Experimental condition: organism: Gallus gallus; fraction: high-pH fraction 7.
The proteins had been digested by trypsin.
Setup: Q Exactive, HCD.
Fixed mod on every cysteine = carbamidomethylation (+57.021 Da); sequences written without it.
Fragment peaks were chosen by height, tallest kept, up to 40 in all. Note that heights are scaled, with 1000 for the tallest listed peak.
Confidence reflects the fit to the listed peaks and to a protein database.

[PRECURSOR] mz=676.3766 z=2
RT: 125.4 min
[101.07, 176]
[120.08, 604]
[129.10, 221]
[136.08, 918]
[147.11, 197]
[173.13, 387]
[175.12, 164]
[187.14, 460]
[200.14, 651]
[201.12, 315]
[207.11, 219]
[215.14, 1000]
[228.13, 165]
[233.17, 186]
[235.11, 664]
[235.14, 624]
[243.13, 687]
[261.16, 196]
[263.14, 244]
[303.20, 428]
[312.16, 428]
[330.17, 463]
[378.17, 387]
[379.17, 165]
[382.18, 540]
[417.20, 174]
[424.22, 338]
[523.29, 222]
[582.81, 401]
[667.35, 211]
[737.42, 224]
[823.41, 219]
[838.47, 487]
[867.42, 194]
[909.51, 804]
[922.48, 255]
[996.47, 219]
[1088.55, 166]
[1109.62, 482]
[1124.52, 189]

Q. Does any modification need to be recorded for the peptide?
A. No.

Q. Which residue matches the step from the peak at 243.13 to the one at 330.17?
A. Difference 87.04, in line with serine (S) (residue mass 87.03).

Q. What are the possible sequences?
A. LESIATTLVNYK
ID confidence: 0.99

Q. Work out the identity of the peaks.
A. 147.11 = y1+, 424.22 = y3+, 523.29 = y4+, 737.42 = y6+, 838.47 = y7+, 909.51 = y8+, 1109.62 = y10+, 243.13 = b2+, 330.17 = b3+, 129.10 = y1-H2O+, 312.16 = b3-H2O+, 215.14 = a2+, 173.13 = int SI-CO, 201.12 = int SI, 136.08 = immonium Y

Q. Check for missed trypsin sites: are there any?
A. Missed cleavages: none.

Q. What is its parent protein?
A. Ankyrin repeat and FYVE domain containing 1 (ANKFY1, A0A8V1AMB3, Gallus gallus), residues 268 to 279.

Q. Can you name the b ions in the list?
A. b2 and b3.